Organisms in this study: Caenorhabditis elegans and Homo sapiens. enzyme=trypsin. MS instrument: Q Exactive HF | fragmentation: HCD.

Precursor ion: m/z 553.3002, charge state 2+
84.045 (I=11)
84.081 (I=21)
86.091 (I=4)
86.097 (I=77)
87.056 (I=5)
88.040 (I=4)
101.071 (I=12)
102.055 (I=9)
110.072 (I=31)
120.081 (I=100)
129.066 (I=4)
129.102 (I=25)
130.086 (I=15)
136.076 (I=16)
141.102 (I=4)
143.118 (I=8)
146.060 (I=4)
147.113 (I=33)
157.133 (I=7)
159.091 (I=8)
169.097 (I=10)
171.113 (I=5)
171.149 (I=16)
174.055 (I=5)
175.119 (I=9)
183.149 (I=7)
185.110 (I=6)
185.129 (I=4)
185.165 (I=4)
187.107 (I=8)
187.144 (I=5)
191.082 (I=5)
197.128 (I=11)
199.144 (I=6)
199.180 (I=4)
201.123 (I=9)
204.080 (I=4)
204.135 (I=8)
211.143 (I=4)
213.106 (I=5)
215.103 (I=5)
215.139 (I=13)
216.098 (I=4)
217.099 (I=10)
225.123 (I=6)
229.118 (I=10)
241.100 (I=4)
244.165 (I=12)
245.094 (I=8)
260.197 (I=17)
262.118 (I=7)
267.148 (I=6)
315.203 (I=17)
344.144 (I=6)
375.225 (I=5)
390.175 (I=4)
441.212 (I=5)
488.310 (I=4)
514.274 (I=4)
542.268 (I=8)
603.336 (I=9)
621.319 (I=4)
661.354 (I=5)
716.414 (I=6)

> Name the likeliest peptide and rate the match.
- FNQLDLDLK - high

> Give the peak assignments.
84.045 Imm-Q-NH3, 84.081 Imm-K-NH3, 86.097 Imm-L/I, 87.056 Imm-N, 88.040 Imm-D, 101.071 Imm-Q, 120.081 Imm-F, 129.102 y1-H2O, 130.086 y1-NH3, 147.113 y1, 201.123 int(LD-CO), 229.118 int(LD), 245.094 b2-NH3, 260.197 y2, 262.118 b2, 344.144 int(DLD), 375.225 y3, 390.175 b3, 488.310 y4, 603.336 y5, 716.414 y6